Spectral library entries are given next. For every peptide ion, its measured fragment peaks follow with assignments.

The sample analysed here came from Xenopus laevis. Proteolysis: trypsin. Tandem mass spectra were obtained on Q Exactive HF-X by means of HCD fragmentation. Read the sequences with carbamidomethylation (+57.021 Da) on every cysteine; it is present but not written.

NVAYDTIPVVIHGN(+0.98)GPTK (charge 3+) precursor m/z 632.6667
101.071 48
102.055 55
110.072 117 imm(H)
120.081 113
124.400 32
127.087 77
129.102 204 y1-H2O+
130.065 34
130.086 47 y1-NH3+
133.043 34
136.076 302 imm(Y)
141.102 166
147.113 101 y1+
159.092 77
169.097 162
169.133 103 internal PV-CO
174.160 57
175.119 50
186.114 61
186.124 999 a2+
187.144 73 internal TI-CO
197.128 178 internal PV
207.113 95 internal AY-CO
214.119 528 b2+
215.139 50 internal TI
216.097 43
217.082 134 internal DT
221.128 35
226.118 34
235.108 88 internal AY
279.098 95 internal YD
285.156 194 b3+
296.197 108 internal PVV
301.632 155
312.155 60
350.134 87 internal AYD
356.174 37 y7++
362.134 140 internal YDT-H2O
380.145 124 internal YDT
402.236 134 y4+
422.203 62
433.171 145
451.183 164 internal AYDT
462.250 69 y9++
475.219 58
517.261 51 y5+
518.259 59
546.254 37
546.335 34 internal PVVIH
560.310 293 y11++
574.282 137 y6+
576.283 68
604.319 36
616.851 32 y12++
711.340 168 y7+
718.390 179
806.422 41 y15++
824.423 134 y8+
842.506 38
885.502 44
923.494 93 y9+
973.511 33
1101.605 89 y11-H2O+
1119.615 687 y11+
Certainty: firm, 99%